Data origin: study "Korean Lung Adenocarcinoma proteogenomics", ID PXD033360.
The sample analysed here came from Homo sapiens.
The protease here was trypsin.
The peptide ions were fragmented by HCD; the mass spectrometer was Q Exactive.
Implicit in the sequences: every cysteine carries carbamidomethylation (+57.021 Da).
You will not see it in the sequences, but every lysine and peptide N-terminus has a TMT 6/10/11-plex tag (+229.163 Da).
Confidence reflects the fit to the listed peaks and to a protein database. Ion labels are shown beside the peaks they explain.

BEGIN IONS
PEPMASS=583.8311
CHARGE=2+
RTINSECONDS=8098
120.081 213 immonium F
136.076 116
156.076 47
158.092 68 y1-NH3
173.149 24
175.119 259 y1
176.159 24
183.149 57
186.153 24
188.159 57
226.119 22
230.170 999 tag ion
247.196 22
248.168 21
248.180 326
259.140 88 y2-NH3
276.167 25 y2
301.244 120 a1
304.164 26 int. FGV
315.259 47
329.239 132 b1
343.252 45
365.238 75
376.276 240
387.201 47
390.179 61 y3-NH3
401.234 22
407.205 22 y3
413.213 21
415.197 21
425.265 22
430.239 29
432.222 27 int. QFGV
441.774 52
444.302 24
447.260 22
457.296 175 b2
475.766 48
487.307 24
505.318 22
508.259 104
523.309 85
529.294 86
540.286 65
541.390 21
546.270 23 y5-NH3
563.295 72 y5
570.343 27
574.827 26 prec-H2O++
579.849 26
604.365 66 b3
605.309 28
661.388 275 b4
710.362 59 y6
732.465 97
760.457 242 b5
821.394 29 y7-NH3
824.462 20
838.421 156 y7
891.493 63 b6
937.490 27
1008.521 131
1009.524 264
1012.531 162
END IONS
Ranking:
1. VQFGVMTR (firm, 99%)
Calculated monoisotopic mass: 1165.6481 Da | Species: Homo sapiens | Order not fixed by the main ion series: none